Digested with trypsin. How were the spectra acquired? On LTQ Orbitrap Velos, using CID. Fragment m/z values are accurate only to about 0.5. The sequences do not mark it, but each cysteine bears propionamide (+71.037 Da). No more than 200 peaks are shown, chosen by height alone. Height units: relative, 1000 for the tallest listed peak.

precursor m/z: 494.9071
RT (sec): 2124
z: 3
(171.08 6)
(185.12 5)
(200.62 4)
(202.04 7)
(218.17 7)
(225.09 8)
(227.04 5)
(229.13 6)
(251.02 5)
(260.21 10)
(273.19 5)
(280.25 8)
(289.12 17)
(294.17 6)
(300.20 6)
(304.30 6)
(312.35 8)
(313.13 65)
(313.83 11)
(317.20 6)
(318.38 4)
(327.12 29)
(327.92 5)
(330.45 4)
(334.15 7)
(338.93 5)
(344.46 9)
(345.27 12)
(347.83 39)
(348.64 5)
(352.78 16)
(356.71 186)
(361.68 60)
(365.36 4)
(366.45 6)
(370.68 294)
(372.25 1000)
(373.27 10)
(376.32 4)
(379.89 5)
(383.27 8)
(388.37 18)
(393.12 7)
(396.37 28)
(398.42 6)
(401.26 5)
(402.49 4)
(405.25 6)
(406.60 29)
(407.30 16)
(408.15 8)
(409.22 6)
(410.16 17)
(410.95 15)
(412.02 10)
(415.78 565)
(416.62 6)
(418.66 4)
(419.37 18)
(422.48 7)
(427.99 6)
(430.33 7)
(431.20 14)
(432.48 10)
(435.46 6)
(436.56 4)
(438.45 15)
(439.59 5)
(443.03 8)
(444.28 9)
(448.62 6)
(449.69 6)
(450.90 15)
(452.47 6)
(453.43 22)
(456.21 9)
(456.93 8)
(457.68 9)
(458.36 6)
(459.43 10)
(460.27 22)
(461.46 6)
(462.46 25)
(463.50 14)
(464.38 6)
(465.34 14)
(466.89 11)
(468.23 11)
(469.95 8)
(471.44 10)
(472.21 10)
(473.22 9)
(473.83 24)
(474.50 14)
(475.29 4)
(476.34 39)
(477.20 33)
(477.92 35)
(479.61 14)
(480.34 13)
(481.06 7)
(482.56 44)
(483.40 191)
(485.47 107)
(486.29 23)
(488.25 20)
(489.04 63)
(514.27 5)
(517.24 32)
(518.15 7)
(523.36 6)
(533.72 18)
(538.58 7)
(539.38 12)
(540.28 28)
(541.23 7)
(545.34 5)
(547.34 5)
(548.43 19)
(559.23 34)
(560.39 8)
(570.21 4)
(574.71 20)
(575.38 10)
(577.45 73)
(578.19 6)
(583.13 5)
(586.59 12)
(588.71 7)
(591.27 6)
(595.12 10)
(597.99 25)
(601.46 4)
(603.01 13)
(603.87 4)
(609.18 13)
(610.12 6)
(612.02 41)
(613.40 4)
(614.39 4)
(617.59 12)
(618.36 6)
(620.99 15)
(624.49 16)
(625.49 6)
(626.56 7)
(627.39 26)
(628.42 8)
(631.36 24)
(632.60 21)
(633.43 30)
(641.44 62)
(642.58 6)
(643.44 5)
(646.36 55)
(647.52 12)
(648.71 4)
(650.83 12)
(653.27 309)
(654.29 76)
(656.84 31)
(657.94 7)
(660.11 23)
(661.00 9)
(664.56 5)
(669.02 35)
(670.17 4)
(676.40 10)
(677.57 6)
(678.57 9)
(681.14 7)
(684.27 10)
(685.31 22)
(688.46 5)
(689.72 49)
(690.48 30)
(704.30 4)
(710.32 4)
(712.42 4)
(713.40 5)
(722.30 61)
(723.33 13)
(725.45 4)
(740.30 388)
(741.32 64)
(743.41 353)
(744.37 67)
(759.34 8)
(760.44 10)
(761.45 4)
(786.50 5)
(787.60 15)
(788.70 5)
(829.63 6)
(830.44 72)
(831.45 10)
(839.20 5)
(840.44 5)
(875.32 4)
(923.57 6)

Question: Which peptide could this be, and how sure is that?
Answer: SHEEGISPEEVAAK (confidence 0.99)

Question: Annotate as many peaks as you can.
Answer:
372.25: y_7++
415.78: y_8++
740.30: b_7+
743.41: y_7+
653.27: b_6+
370.68: b_7++
483.40: b_9++ or b_4+
654.29: b_6+ isotope
830.44: y_8+
744.37: y_7+ isotope
741.32: b_7+ isotope
722.30: b_7-H2O+
646.36: y_6+
517.24: y_5+
633.43: b_12++
327.12: b_6++
540.28: b_5+
723.33: b_7-H2O+ isotope
647.52: y_6+ isotope
831.45: y_8+ isotope
541.23: b_5+ isotope
518.15: y_5+ isotope

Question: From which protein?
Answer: Cysteine--tRNA ligase (cysS, Q18CD5), residues 77 to 90.

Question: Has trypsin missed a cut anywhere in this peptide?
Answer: There are none.

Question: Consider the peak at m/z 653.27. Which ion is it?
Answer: The peak at m/z 653.27 is the ion b_6+, which here means the first 6 residues (SHEEGI), charge 1+.

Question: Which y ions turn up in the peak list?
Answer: y5, y6, y7 and y8.